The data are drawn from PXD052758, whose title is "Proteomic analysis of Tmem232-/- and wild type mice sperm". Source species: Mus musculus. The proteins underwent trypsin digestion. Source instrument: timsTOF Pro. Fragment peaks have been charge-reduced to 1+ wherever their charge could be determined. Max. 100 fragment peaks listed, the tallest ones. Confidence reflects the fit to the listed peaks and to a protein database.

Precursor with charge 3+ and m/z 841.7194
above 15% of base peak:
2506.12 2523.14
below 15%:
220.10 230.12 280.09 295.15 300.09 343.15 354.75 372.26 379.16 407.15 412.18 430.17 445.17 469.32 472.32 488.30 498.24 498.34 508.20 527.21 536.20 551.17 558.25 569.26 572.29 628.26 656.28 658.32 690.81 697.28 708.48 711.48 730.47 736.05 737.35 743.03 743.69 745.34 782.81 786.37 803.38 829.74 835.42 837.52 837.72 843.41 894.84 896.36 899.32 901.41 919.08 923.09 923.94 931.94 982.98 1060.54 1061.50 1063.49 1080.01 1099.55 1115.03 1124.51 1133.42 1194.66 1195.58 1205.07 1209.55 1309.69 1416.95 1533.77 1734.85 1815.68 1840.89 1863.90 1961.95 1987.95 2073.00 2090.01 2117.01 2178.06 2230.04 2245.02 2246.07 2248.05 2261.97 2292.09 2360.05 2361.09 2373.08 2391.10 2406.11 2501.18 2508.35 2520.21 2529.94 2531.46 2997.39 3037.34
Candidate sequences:
- YDQEFC[Carbamidomethyl]FSHN[Deamidated]GYHEPLPLLR (confidence 0.99)
Elemental formula: C115H159N29O34S; Error: +1.5 ppm; Share of listed intensity explained: 48%; Backbone bonds with an ion: 11 of 19; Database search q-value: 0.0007; Protein: B box and SPRY domain-containing protein (Bspry, Q80YW5); Species: Mus musculus; Precursor neutral mass: 2522.136 Da; Residues whose order the peaks leave open: C6-F7, S8-H9, G11-H13, P15-L16, P17-R20
Fragment ions:
m/z 2523.14: prec
m/z 1840.89: y15
m/z 1987.95: y16
m/z 708.48: y6
m/z 1815.68: b14
m/z 2117.01: y17
m/z 1533.77: y13
m/z 1194.66: y10
m/z 1309.69: y11
m/z 2245.02: y18
m/z 2360.05: y19
m/z 536.20: b4
m/z 837.52: y7
m/z 430.17: internal YHE
m/z 899.32: b14-H2O^2
m/z 498.34: y4
m/z 407.15: b3
m/z 508.20: a4
m/z 379.16: a3